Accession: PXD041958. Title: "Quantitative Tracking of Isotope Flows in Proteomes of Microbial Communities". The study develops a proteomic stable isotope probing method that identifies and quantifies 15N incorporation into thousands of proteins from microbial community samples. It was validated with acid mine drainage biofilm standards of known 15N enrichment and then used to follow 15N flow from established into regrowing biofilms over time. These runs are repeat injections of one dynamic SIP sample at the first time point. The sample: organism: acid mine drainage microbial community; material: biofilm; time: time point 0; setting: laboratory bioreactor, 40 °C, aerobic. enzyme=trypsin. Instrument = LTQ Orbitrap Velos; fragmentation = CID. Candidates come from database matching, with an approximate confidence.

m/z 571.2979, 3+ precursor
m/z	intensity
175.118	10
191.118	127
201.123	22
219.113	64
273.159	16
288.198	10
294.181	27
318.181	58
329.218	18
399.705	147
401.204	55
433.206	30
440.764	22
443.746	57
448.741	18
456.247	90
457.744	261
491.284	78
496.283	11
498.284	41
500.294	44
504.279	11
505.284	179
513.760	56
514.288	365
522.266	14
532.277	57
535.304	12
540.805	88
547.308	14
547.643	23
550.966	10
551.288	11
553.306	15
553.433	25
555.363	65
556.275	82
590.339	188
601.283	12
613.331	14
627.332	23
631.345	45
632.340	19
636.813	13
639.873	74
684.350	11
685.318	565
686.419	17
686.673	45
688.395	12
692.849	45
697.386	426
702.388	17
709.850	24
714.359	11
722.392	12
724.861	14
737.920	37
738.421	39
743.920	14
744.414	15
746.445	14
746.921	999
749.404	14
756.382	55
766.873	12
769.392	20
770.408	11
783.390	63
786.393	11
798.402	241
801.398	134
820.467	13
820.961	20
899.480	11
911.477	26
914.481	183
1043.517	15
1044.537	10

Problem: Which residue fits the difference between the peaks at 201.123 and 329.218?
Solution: Taking the difference yields 128.095, in agreement with lysine (K), residue mass 128.095.

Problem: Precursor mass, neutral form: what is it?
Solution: 1710.872 Da [(m/z − 1.00728) × 3].

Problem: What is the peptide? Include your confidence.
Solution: TVKEDIDLIEDFFK (0.99)

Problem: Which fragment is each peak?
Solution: 685.318 y5, 514.288 b9^2+, 457.744 b8^2+, 798.402 y6, 914.481 b8, 505.284 b9-18^2+, 399.705 y6^2+, 801.398 b7, 456.247 y7^2+, 556.275 y4, 783.390 b13^2+, 513.760 y8^2+, 756.382 y12^2+, 401.204 b7^2+, 294.181 y2, 709.850 b12^2+, 201.123 b2, 448.741 b8-18^2+, 329.218 b3

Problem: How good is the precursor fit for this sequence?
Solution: Against the calculated m/z of 571.2978, the error is +0.1 ppm.

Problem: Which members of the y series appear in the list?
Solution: y2, y4, y5, y6, y7, y8 and y12.